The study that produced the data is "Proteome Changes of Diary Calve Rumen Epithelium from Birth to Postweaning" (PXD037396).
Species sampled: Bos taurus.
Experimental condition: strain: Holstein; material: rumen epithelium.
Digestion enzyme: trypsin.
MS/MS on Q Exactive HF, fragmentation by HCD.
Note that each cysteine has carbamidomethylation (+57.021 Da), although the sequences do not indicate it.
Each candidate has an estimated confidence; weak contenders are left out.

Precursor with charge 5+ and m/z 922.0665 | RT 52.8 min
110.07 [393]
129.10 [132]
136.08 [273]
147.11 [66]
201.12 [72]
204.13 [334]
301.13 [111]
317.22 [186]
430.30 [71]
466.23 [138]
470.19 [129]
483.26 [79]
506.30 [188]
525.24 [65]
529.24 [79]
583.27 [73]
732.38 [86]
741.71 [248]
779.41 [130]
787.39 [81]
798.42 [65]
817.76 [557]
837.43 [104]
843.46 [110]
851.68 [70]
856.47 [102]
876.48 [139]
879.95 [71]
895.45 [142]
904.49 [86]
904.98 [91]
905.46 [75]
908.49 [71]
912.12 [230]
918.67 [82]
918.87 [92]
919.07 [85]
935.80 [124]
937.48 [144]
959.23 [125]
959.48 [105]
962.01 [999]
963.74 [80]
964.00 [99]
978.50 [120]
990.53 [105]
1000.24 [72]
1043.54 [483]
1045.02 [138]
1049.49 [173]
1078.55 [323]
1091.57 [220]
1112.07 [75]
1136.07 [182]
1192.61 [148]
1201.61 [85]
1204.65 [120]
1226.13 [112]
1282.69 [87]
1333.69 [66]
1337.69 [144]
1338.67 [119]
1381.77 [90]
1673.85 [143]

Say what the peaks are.
147.11 y1, 204.13 y2, 317.22 y3, 430.30 y4, 843.46 y7, 990.53 y8, 1091.57 y9, 1204.65 y10, 1333.69 y11, 1673.85 y14, 837.43 y14++, 1078.55 y19++, 1136.07 y20++, 1192.61 y21++, 895.45 y23+++, 798.42 b14++, 904.49 b16++, 962.01 b17++, 1043.54 b18++, 1112.07 b19++, 741.71 b19+++, 779.41 b20+++, 1226.13 b21++, 817.76 b21+++, 912.12 b24+++, 935.80 b25+++, 978.50 b26+++, 1338.67 b35+++, 129.10 y1-H2O, 918.67 prec-NH3^5, 201.12 LS internal, 301.13 YH internal, 470.19 PDQE internal, 483.26 PADAK internal, 529.24 DYHI internal, 110.07 H immonium, 136.08 Y immonium, 918.87 prec-NH3^5 isotope, 919.07 prec-NH3^5 2nd isotope

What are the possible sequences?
{"RLSGILECGRPQEVLVDYHIDPADAKPDQEITFSYYLIGK": "99%"}

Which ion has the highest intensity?
m/z 962.01 is labelled b17++, which refers to the first 17 residues (RLSGILECGRPQEVLVD), charge 2+.

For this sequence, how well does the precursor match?
The expected m/z is 922.0715, making the error -5.5 ppm.

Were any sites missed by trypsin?
It contains 1, located after R1.